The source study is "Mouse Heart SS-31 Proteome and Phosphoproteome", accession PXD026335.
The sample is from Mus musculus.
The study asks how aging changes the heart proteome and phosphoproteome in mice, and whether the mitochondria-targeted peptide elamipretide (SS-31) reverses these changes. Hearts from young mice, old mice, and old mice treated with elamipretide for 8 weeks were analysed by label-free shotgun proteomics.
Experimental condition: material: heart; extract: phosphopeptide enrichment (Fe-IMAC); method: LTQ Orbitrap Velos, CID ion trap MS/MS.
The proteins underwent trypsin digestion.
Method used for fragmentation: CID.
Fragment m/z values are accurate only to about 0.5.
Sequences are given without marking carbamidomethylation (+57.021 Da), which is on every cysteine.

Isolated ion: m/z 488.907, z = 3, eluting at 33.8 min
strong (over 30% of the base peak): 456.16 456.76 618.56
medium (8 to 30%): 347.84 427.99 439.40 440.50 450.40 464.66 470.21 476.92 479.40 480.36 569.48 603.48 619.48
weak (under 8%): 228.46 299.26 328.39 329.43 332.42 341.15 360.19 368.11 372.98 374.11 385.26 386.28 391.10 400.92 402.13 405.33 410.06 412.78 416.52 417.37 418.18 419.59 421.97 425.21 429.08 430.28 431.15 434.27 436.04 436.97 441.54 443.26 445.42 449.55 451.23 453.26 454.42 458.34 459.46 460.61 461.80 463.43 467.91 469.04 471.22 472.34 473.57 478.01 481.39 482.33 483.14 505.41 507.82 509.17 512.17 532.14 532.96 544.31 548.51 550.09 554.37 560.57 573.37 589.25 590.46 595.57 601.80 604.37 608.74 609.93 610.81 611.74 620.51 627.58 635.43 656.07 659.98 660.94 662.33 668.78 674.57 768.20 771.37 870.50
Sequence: GDIIGVEGNPGKT[Phospho]K
Probability: 0.40
Next best: none in contention
Observed mass: 1463.699 Da
What each peak is: {"470.21": "y13+++", "476.92": "b10++", "569.48": "b12++", "427.99": "b9++ or a5"}